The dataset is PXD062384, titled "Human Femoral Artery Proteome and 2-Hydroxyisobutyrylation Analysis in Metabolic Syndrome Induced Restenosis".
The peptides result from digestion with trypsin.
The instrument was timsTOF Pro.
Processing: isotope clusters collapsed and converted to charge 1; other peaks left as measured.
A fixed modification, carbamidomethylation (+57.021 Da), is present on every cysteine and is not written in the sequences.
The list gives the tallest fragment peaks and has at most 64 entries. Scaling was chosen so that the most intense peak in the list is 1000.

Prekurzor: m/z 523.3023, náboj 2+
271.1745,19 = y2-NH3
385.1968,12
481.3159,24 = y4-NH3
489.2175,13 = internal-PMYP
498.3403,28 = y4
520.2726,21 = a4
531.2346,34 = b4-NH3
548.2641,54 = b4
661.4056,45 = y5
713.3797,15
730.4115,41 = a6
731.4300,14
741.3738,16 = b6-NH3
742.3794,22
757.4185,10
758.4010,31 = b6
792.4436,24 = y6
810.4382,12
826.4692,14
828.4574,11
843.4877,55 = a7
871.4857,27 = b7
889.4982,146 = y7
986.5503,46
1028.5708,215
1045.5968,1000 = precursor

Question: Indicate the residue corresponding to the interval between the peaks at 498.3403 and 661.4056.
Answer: They sit 163.0653 apart, and that matches tyrosine (Y) (residue mass 163.0633).

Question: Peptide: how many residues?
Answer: 8 amino acid residues.

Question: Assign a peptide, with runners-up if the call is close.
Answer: RPMYPILR
Assignment confidence: high, 99%
Alternatives: n/a

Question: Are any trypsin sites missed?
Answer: No.

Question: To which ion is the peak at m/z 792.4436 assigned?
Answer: The ion observed at m/z 792.4436 is y6. It represents the last 6 residues (MYPILR), charge 1+.

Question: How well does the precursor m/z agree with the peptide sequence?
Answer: The deviation from the calculated m/z of 523.3024 is -0.2 ppm.